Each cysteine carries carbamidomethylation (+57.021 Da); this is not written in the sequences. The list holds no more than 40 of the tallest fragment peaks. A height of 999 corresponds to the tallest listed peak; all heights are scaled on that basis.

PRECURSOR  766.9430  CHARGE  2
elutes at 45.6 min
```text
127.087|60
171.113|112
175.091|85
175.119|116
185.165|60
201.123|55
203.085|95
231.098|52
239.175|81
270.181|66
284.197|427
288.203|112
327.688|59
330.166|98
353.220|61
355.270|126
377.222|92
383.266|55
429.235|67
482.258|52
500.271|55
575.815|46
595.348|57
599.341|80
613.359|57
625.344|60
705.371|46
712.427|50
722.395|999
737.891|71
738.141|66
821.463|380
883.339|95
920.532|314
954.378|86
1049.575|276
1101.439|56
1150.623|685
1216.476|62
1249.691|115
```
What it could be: {"IGLVTEVVPHAELR": 0.99}
Mods: none | Precursor error: -0.5 ppm | Matched intensity: 78% | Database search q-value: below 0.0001 | Protein: Enoyl-CoA hydratase/isomerase (FRAAL1641, Q0RQ80) | Position in protein: 187-200 | Order not fixed by the main ion series: I1-G2, H10-E12
Annotation: y(1) (175.119), y(2) (288.203), y(5) (625.344), y(6) (722.395), y(7) (821.463), y(8) (920.532), y(9) (1049.575), y(10) (1150.623), y(10)(2+) (575.815), y(11) (1249.691), b(2) (171.113), b(3) (284.197), b(4) (383.266), b(6) (613.359), b(7) (712.427), y(6)-NH3 (705.371), b(6)-H2O (595.348), a(4) (355.270), int. VT (201.123), int. TE (231.098), int. GLV (270.181), int. VTE (330.166), int. VTEV (429.235)
Probably mixed in: AMLDFATCTECGR, 2+, precursor 766.32. Ions: b(2) (203.085), y(7) (883.339), y(8) (954.378), y(9) (1101.439), y(10) (1216.476)

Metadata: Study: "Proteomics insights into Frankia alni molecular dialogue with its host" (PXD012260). The sample was obtained from Frankia alni ACN14a. Sample conditions: strain: ACN14a. Digestion protease: trypsin. MS used: Q Exactive.